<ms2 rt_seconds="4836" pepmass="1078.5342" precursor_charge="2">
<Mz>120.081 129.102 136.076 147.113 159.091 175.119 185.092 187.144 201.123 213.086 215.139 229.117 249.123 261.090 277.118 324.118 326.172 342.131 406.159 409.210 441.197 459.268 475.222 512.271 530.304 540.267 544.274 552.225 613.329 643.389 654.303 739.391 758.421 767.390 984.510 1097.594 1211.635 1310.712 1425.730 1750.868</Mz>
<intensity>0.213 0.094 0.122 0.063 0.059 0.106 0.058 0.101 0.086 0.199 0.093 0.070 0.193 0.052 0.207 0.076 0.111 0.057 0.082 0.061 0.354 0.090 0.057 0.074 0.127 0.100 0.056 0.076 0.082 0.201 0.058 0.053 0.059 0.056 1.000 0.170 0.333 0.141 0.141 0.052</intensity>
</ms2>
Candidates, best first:
  FEEPDLDVNLPEDIAGNLR	secure, 99%
Molecular formula: C94H146N24O34
Monoisotopic mass: 2155.0433 Da
Precursor error: +4.9 ppm
Cleavages seen: 12 of 18
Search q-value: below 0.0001
Protein: Ribosome biogenesis protein NOP53 (CG1785, Q9W3C2)
Protein positions: 388-406
Species: Drosophila melanogaster
Order not shown by the fragments: F1-E2, P4-L6, P11-E12, G16-L18
Interpreted peaks:
120.08  imm(F)
175.12  y1
185.09  internal-PD-CO
201.12  internal-DL-CO
213.09  internal-PD
229.12  internal-DL
249.12  a2
277.12  b2
324.12  internal-EPD-H2O
326.17  internal-PDL
342.13  internal-EPD
406.16  b3
441.20  internal-PDLD
459.27  y4
530.30  y5
540.27  internal-PDLDV
643.39  y6
758.42  y7
984.51  y9
1097.59  y10
1211.64  y11
1310.71  y12
1425.73  y13

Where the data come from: Organism(s): Drosophila melanogaster. The proteins were cleaved with trypsin. Spectra were acquired by HCD fragmentation; the instrument was Q Exactive.